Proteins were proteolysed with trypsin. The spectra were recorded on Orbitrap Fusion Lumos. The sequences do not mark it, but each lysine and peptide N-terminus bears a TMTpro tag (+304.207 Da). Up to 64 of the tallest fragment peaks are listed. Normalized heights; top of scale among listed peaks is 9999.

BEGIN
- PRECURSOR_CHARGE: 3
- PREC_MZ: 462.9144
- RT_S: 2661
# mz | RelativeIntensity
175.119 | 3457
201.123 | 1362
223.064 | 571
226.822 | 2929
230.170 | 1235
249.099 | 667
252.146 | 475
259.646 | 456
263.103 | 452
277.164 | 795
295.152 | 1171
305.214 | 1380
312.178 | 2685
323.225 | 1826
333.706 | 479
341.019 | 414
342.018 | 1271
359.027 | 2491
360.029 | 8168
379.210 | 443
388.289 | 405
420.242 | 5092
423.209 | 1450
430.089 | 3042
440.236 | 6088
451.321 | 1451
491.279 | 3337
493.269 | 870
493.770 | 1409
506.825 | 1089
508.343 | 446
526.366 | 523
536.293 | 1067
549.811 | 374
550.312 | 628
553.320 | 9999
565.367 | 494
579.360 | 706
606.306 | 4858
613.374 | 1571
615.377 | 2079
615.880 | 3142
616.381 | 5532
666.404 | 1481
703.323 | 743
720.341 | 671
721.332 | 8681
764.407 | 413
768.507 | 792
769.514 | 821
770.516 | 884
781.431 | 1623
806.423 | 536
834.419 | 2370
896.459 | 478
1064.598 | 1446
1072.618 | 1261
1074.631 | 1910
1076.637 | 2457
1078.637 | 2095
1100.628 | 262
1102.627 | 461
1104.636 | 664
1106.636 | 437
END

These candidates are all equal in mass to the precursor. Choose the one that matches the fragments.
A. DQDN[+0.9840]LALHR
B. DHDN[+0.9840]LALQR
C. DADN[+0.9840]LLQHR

It is C, DADN[+0.9840]LLQHR.

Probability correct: 0.99
Interpreted peaks:
- 175.119: y1+
- 277.164: y4++
- 295.152: y2-NH3+
- 305.214: tag ion
- 312.178: y2+
- 333.706: y5++
- 379.210: internal LQH
- 420.242: b1+
- 423.209: y3-NH3+
- 440.236: y3+
- 491.279: b2+
- 536.293: y4-NH3+
- 553.320: y4+
- 606.306: b3+
- 666.404: y5+
- 703.323: b4-H2O+
- 721.332: b4+
- 764.407: y6-NH3+
- 781.431: y6+
- 806.423: a5+
- 834.419: b5+
- 896.459: y7+